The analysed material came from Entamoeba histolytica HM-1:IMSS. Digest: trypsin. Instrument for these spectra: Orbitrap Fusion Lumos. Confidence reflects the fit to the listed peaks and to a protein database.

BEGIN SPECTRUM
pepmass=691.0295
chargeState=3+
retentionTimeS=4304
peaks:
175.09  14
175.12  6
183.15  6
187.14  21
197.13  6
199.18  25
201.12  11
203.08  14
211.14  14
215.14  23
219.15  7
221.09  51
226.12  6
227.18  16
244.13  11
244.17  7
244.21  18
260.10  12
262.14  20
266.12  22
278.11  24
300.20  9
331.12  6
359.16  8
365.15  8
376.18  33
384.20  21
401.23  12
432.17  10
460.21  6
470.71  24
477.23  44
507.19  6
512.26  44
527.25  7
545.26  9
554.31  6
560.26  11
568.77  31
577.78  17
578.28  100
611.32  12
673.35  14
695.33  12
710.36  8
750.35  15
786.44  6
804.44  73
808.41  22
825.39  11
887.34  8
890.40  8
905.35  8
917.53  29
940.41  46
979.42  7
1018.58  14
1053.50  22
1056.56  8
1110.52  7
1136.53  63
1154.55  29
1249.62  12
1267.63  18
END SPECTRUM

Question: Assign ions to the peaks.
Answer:
262.14	y(2)
376.18	y(3)
477.23	y(4)
578.28	y(5)
804.44	y(7)
917.53	y(8)
1018.58	y(9)
384.20	b(3)
512.26	b(4)
710.36	b(6)
825.39	b(7)
940.41	b(8)
470.71	b(8)^2
1053.50	b(9)
527.25	b(9)^2
1154.55	b(10)
577.78	b(10)^2
1267.63	b(11)
244.13	y(2)-H2O
359.16	y(3)-NH3
460.21	y(4)-NH3
560.26	y(5)-H2O
673.35	y(6)-H2O
786.44	y(7)-H2O
1136.53	b(10)-H2O
568.77	b(10)-H2O^2
1249.62	b(11)-H2O
219.15	a(2)
187.14	internal-LT-CO
197.13	internal-LT-H2O
199.18	internal-LL-CO
215.14	internal-LT
226.12	internal-QP
227.18	internal-LL
266.12	internal-HQ
331.12	internal-TND
432.17	internal-TTND

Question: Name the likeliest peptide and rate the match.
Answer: FVHQPTDDLTLLLTTNDK - 0.99

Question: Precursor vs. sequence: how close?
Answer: theoretical_mz=691.0284; error=+1.6 ppm.

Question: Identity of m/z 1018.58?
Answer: m/z 1018.58 = y(9); the last 9 residues (TLLLTTNDK), charge 1+.

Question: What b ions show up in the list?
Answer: b3, b4, b6, b7, b8, b9, b10 and b11.